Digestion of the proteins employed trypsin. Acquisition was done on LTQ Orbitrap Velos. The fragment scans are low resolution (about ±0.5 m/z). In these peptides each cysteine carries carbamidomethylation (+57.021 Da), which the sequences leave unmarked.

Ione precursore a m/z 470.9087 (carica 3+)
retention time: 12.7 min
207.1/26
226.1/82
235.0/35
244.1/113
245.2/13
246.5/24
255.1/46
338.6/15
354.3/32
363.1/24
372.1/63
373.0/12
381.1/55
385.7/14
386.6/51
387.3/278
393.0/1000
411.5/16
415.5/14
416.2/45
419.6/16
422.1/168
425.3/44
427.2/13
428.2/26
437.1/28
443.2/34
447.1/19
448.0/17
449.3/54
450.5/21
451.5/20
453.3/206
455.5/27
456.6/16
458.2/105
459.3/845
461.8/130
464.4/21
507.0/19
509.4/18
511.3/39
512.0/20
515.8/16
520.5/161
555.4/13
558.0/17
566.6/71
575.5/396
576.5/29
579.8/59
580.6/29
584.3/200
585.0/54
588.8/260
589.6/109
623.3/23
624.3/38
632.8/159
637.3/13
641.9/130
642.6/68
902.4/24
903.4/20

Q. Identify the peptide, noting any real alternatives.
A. FSHVTNTDKHPK
How sure: 99%
Next best: none

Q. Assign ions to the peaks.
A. 207.1: a2, 226.1: y2-H2O, 235.0: b2, 244.1: y2, 255.1: y4++, 372.1: b3, 373.0: b3 13C, 381.1: y3, 393.0: y10+++, 422.1: y11+++, 453.3: b4-H2O, 461.8: y8-H2O++, 520.5: y9++, 575.5: b10-H2O++, 584.3: b10++, 588.8: y10++, 624.3: y5, 632.8: b11++ or y11++, 902.4: b8

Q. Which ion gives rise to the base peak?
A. mz=393.0; ion=y10+++; description=the last 10 residues (HVTNTDKHPK), charge 3+

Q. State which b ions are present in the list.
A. b2, b3, b8 and b10.